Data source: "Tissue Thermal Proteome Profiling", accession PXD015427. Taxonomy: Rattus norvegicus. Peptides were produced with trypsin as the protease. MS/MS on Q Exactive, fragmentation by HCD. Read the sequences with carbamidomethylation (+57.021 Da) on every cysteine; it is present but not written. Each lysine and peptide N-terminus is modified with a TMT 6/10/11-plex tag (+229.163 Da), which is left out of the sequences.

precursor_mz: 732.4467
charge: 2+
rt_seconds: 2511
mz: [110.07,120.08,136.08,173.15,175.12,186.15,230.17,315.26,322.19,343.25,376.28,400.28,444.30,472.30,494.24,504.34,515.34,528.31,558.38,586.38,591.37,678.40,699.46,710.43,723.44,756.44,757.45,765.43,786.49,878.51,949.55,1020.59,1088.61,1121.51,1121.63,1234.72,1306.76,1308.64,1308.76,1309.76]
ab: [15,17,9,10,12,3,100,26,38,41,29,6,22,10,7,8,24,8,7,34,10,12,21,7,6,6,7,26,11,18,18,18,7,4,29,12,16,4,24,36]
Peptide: LTAALSSSQK
Estimated probability: 99%
Other possibilities: -
Mods: only the fixed ones
Error: +1.9 ppm
Explained intensity: 65%
Cleavages seen: 9 of 9
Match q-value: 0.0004
Species: Rattus norvegicus
Residues whose order the peaks leave open: none
Peak labels:
  230.17 cleaved tag
  315.26 a1
  343.25 b1
  376.28 y1
  444.30 b2
  504.34 y2
  515.34 b3
  558.38 a4
  586.38 b4
  591.37 y3
  678.40 y4
  699.46 b5
  723.44 precursor-H2O^2
  765.43 y5
  786.49 b6
  878.51 y6
  949.55 y7
  1020.59 y8
  1088.61 b9
  1121.63 y9